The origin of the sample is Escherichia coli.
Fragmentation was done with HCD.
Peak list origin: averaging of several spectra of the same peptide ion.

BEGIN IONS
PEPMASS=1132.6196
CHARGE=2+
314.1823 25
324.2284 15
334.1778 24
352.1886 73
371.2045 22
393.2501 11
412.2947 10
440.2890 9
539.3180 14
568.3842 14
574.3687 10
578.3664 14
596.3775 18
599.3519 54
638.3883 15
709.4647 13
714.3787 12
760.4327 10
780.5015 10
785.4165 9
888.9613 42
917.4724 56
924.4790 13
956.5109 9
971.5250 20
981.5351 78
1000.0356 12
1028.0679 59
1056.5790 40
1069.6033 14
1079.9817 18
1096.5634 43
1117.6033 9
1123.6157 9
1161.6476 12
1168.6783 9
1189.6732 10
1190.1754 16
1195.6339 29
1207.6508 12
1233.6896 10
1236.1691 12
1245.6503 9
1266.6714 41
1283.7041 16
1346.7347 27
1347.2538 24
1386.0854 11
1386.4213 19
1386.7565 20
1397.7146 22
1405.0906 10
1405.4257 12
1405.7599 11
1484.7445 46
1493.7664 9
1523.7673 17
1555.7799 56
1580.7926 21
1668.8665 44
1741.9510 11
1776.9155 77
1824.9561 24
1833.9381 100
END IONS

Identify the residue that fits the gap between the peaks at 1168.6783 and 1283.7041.
Gap: 115.0258 | Match: aspartate (D) | Residue mass: 115.0269

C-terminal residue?
Arginine, symbol R.

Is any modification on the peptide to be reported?
No.

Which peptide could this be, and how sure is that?
LGLGVGVIASMAVDPVADPDLVR [near certain]

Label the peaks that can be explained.
mz,ion
412.29,a5
440.29,b5
568.38,a7
578.37,b7-H2O
596.38,b7
599.35,y5
709.46,b8
714.38,y6
780.50,b9
785.42,y7
981.54,y9
1069.60,b12
1096.56,y10
1123.62,prec-H2O^2+
1168.68,b13
1195.63,y11
1266.67,y12
1283.70,b14
1397.71,y13
1484.74,y14
1555.78,y15
1668.87,y16
1824.96,y18